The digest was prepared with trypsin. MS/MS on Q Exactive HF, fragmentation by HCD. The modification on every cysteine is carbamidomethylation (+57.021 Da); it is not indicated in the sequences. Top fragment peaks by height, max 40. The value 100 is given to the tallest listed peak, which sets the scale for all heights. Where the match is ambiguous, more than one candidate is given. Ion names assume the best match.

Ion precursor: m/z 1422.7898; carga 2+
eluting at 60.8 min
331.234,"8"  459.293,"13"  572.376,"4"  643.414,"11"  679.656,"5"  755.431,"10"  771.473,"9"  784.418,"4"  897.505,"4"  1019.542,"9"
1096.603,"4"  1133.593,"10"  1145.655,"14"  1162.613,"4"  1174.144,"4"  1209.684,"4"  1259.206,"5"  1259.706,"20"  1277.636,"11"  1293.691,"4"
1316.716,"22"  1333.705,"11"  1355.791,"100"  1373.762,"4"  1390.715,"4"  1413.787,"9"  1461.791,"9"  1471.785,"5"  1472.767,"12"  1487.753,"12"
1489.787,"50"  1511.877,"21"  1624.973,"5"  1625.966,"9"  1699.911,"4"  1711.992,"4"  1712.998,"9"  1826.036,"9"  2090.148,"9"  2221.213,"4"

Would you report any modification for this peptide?
Yes - deamidation on N3.

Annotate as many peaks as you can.
331.23 -> y3, 459.29 -> y4, 572.38 -> y5, 643.41 -> y6, 771.47 -> y7, 1145.66 -> y11, 1355.79 -> y13, 1511.88 -> y15, 1624.97 -> y16, 1711.99 -> y17, 1826.04 -> y18, 2090.15 -> y20, 1174.14 -> y22^2, 1259.21 -> y24^2, 1316.72 -> y25^2, 755.43 -> b7, 1019.54 -> b9, 1133.59 -> b10, 1333.71 -> b12, 1390.72 -> b13, 1489.79 -> b14, 1699.91 -> b16, 1471.79 -> b14-H2O, 1472.77 -> b14-NH3, 1461.79 -> a14, 1413.79 -> p-H2O^2

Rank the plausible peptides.
  VLN[Deamidated]GLKETYNSLGVPISSTVQAIQAIK [probable]

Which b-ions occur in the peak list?
b7, b9, b10, b12, b13, b14 and b16.

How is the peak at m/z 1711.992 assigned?
The peak at m/z 1711.992 is y17: the last 17 residues (SLGVPISSTVQAIQAIK), charge 1+.

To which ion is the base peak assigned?
The peak at m/z 1355.791 is the ion y13, which here means the last 13 residues (PISSTVQAIQAIK), charge 1+.